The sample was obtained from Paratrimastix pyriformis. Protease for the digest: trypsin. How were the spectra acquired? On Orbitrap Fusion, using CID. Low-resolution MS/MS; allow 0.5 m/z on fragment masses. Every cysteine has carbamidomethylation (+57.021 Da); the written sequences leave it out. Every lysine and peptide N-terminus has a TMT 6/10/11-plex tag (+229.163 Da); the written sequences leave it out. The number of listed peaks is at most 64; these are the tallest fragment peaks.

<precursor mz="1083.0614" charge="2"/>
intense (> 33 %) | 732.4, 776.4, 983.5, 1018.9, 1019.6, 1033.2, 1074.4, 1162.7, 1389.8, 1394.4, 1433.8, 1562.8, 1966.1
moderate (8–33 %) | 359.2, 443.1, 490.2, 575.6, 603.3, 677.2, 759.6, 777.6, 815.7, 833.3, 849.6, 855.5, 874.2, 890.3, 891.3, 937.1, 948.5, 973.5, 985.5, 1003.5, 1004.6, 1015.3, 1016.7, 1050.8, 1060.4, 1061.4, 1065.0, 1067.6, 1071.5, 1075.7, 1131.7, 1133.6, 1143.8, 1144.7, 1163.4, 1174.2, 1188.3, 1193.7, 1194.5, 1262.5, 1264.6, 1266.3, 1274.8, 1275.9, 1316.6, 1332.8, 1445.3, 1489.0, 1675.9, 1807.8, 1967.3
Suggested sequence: EMIQ(+0.98)TGISAIDVMNSVAR
How sure: near certain, 99%
Modified residues: deamidation on Q4 | Molecular formula: C88[13C]4H158N23[15N]O31S2 | Error: +0.5 ppm | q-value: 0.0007 | Precursor neutral mass: 2164.108 Da | Order not shown by the fragments: A9-I10, M13-R18
Assigned peaks:
| m/z | ion |
|---|---|
| 677.2 | y6 |
| 776.4 | y7 |
| 891.3 | y8 |
| 1075.7 | y10 |
| 1162.7 | y11 |
| 1275.9 | y12 |
| 1332.8 | y13 |
| 1433.8 | y14 |
| 1562.8 | y15 |
| 1675.9 | y16 |
| 359.2 | b1 |
| 490.2 | b2 |
| 603.3 | b3 |
| 732.4 | b4 |
| 833.3 | b5 |
| 890.3 | b6 |
| 1003.5 | b7 |
| 1274.8 | b10 |
| 1389.8 | b11 |
| 1489.0 | b12 |
| 985.5 | b7-H2O |
| 1143.8 | b9-H2O |
| 1133.6 | a9 |
| 1074.4 | prec-H2O++ |
| 777.6 | y7 iso1 |
| 1144.7 | b9-H2O iso1 |